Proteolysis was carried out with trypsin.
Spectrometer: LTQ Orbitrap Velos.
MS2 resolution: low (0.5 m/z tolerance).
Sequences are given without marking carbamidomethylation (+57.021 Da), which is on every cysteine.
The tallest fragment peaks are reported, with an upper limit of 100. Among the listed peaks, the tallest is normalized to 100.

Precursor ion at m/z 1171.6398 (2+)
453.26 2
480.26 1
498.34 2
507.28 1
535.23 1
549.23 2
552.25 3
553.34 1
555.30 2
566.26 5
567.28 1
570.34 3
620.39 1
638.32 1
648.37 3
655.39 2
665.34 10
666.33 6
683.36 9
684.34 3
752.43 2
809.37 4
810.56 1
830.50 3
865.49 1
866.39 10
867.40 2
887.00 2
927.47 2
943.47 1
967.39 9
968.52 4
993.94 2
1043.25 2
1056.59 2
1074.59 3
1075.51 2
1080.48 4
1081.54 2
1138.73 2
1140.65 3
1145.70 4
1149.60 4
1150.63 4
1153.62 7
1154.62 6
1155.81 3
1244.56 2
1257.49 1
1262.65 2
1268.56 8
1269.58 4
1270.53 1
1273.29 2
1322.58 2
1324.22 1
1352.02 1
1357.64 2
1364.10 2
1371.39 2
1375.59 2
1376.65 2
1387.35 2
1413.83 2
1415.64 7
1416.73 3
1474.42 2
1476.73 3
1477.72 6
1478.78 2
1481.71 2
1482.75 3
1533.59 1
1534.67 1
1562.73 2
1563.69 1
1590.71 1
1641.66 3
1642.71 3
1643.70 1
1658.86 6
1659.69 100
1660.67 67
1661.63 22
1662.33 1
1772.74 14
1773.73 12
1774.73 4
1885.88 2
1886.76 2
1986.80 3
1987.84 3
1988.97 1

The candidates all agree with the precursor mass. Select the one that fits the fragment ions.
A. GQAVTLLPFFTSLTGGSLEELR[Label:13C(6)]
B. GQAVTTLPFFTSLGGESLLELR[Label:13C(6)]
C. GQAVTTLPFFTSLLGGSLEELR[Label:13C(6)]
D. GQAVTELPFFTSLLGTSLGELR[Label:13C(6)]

The answer is GQAVTLLPFFTSLTGGSLEELR[Label:13C(6)], option A. The b and y ions that match come to 28 for A, 8 for B, 14 for C and 7 for D.

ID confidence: very high
Fragment ions:
ion	m/z
b6	570.34
y5-NH3	648.37
a7	655.39
b7-H2O or y5	665.34
b7	683.36
b7 M+1	684.34
y7	809.37
y7 M+1	810.56
y15(2+)	830.50
y8	866.39
y8 M+1	867.40
y16(2+)	887.00
y9	967.39
y9 M+1	968.52
b10	1074.59
b10 M+1	1075.51
y10	1080.48
y10 M+1	1081.54
y11-H2O	1149.60
y11-H2O M+1	1150.63
y12	1268.56
y12 M+1	1269.58
b13	1375.59
b13 M+1	1376.65
y13	1415.64
y13 M+1	1416.73
b14	1476.73
b16	1590.71
y15	1659.69
y15 M+1	1660.67
y16	1772.74
y16 M+1	1773.73
y17	1885.88
y17 M+1	1886.76